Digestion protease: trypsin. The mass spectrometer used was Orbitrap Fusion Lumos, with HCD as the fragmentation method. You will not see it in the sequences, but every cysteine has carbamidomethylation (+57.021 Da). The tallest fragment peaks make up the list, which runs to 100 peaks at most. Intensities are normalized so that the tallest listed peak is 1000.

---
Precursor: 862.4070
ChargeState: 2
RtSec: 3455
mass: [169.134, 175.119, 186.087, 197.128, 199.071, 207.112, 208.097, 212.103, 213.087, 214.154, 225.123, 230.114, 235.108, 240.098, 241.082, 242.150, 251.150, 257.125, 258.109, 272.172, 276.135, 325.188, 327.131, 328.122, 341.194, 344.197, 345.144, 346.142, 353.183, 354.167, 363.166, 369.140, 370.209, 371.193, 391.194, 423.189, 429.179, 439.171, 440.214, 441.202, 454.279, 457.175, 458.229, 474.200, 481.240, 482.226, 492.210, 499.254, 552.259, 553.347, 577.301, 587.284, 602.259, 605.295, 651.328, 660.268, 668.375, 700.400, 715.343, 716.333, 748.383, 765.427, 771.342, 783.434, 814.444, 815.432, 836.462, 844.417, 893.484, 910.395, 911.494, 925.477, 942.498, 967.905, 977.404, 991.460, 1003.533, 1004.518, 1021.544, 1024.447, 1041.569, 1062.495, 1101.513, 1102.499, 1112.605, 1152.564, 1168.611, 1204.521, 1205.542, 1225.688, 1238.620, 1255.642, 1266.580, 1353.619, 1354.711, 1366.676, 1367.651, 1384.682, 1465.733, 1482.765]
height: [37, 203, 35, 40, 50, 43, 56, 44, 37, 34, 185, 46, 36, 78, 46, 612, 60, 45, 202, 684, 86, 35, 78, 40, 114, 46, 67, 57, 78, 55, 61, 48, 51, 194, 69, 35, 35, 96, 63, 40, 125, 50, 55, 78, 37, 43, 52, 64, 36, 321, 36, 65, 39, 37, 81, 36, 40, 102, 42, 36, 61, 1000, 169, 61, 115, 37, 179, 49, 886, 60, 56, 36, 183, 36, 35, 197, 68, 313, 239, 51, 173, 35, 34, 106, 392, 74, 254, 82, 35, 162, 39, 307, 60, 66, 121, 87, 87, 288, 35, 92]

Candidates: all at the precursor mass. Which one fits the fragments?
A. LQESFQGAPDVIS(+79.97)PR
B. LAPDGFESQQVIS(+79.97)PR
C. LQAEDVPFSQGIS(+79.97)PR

A. The matched b and y ions number 12 for A, 5 for B and 5 for C.

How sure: 99%
Identified fragments:
* 765.427 = y7-H3PO4
* 893.484 = y9-H3PO4
* 272.172 = y2
* 242.150 = b2
* 553.347 = y5-H3PO4
* 1255.642 = y12-H3PO4
* 1384.682 = y13-H3PO4
* 1168.611 = y11-H3PO4
* 1021.544 = y10-H3PO4
* 175.119 = y1
* 258.109 = int QE
* 991.460 = y9
* 371.193 = b3
* 225.123 = b2-NH3
* 836.462 = y8-H3PO4
* 454.279 = y4-H3PO4
* 341.194 = y3-H3PO4
* 1102.499 = y10-NH3
* 439.171 = y3
* 276.135 = int FQ
* 651.328 = y5
* 240.098 = int QE-H2O
* 327.131 = int QES-H2O
* 353.183 = b3-H2O
* 345.144 = int QES
* 1353.619 = y12
* 587.284 = b5-H2O
* 440.214 = b4-H2O
* 363.166 = int SFQ
* 1266.580 = y11
* 354.167 = b3-NH3
* 458.229 = b4
* 492.210 = int QESF
* 230.114 = int QE-CO
* 257.125 = int QGA
* 207.112 = int SF-CO
* 715.343 = b6-H2O
* 441.202 = b4-NH3
* 668.375 = y6-H3PO4
* 213.087 = int PD
* 605.295 = b5
* 235.108 = int SF
* 577.301 = a5
* 552.259 = y4
* 716.333 = b6-NH3
* 186.087 = int QG
* 214.154 = a2
* 1101.513 = y10-H2O